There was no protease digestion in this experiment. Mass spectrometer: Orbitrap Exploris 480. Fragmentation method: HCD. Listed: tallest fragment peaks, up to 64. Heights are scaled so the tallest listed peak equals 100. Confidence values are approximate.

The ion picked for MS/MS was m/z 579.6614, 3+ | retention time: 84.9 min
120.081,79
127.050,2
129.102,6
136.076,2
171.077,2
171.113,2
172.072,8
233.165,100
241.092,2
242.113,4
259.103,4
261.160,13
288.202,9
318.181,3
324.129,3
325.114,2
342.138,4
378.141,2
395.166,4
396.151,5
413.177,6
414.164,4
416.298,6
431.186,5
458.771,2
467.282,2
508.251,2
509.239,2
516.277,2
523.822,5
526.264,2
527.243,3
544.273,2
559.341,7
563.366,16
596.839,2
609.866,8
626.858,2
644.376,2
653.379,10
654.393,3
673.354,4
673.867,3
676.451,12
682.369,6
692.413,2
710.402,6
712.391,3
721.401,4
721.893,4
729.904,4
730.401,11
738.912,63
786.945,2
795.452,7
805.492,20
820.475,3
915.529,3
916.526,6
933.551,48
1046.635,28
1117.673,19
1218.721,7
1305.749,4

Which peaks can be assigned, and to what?
a2 = 233.165 | imm(F) = 120.081 | y13^2+ = 738.912 | y7 = 933.551 | y8 = 1046.635 | y6 = 805.492 | y9 = 1117.673 | y4 = 563.366 | b2 = 261.160 | y5 = 676.451 | y13-17^2+ = 730.401 | y11^2+ = 653.379 | y2 = 288.202 | y10^2+ = 609.866 | GN internal = 172.072 | y9^2+ = 559.341 | y10 = 1218.721 | y14^2+ = 795.452 | y12^2+ = 710.402 | y3 = 416.298 | y7-17 = 916.526 | y8^2+ = 523.822 | GNS internal = 259.103 | y11 = 1305.749 | y13-18^2+ = 729.904 | b3 = 318.181 | y7^2+ = 467.282 | GNS-18 internal = 241.092 | y7-17^2+ = 458.771 | IG internal = 171.113 | y11-18^2+ = 644.376 | y14-17^2+ = 786.945

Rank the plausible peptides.
FIGNSTAIQELFKRI
Estimated probability: 0.99

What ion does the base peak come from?
The annotation at m/z 233.165 is a2, which stands for the first 2 residues (FI), charge 1+, minus CO.